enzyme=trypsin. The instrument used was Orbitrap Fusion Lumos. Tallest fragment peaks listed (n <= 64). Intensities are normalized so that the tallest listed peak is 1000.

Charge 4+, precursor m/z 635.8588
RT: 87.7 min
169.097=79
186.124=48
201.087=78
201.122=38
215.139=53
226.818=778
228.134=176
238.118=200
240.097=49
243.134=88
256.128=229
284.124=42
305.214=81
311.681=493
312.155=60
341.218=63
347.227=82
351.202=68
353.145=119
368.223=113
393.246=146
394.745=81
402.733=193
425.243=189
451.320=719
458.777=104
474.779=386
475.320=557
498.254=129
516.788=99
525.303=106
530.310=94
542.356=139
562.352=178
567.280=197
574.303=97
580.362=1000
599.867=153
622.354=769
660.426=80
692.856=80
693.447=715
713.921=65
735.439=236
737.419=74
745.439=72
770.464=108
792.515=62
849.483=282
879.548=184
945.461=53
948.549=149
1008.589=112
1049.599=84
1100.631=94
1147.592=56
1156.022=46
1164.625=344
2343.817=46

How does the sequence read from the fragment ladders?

Precursor m/z = 635.8588, charge = 4+, neutral mass = 2539.406 Da.

In the y series, reading runs from the C-terminus and begins at water plus a proton (19.018):
y1 451.320: +432.302 = K(+304.21)
y2 580.362: +129.042 = E
y3 693.447: +113.085 = L/I
y4 792.515: +99.068 = V
y5 879.548: +87.033 = S
y6 1008.589: +129.041 = E
Interval from the last y ion to the full peptide (MH+): 1531.82 = an unread stretch

b ladder (N-terminus first), start = proton (1.007):
b2 475.320: +474.313 = tentatively A + V, or G + L/I, after taking off the terminal +304.21, order unknown
b3 622.354: +147.034 = M(+15.99)
b4 735.439: +113.085 = L/I
b5 849.483: +114.044 = N
b6 948.549: +99.066 = V
b7 1049.599: +101.050 = T
b8 1164.625: +115.026 = D

Joining the ladders at b 1164.625 and y 1008.589: 368.21 = an unread stretch

Combined: [gap 474.313]M(+15.99)LNVTD[gap 368.21]ESVLEK(+304.21). These steps give only the mass of each gap. L is written for L/I.

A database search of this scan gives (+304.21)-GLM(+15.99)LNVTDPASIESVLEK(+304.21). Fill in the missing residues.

(+304.21)-GL accounts for the 474.313 gap (calc. 474.313).
PASI accounts for the 368.21 gap (calc. 368.206).
Whole peptide: calculated 2539.406 Da, measured 2539.406.

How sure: 99%
What each peak is: 580.362 y2, 622.354 b3, 451.320 y1, 693.447 y3, 475.320 b2, 1164.625 b8, 849.483 b5, 735.439 b4, 256.128 PAS internal, 238.118 PAS-18 internal, 879.548 y5, 562.352 y2-18, 228.134 LN internal, 948.549 b6, 498.254 PASIE internal, 1008.589 y6, 1100.631 b8-64, 243.134 IE internal, 1049.599 b7, 347.227 y3(2+), 305.214 whole tag, 169.097 PA internal, 792.515 y4, 1147.592 b8-17, 215.139 IE-28 internal, 284.124 DPA internal, 201.122 VT internal